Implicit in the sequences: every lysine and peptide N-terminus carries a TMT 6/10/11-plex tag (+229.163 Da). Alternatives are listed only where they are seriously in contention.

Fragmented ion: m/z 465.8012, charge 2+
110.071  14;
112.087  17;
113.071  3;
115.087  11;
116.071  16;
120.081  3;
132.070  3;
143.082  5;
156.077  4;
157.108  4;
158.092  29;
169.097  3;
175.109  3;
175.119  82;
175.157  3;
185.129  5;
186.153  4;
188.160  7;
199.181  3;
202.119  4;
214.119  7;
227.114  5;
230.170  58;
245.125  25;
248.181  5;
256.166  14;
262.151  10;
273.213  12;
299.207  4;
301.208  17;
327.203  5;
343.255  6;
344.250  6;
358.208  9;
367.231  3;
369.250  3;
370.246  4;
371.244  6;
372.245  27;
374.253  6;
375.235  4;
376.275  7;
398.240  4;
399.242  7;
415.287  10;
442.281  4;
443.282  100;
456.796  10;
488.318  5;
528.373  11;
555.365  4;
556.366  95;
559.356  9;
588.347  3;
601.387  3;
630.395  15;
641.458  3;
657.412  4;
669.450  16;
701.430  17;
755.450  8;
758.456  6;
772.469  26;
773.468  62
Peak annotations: y(1) (175.12); y(2) (262.15); y(3) (375.24); y(4) (488.32); y(5) (559.36); y(6) (630.40); b(1) (301.21); b(2) (372.25); b(3) (443.28); b(4) (556.37); b(5) (669.45); y(1)-H2O (157.11); y(1)-NH3 (158.09); y(2)-NH3 (245.13); y(3)-NH3 (358.21); a(1) (273.21); a(2) (344.25); a(3) (415.29); a(4) (528.37); a(5) (641.46); precursor-H2O++ (456.80); AA-CO internal (115.09); AA internal (143.08); AI internal (185.13); AAI internal (256.17); AAIL internal (369.25); imm R-NH3 (112.09); tag ion (230.17)
What it could be:
#1 AAAILSR - uncertain, 50%
#2 AAALISR - uncertain, 50%
The sequence fits with Ile and with Leu.
Observed mass: 929.588 Da

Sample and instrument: The sample originates from Homo sapiens. Sample details: strain: HUDEP2; material: cells; mixed conditions: wild type and HBB knockout. Proteolysis was carried out with trypsin. Mass spectrometer: LTQ Orbitrap. Fragmentation method: HCD.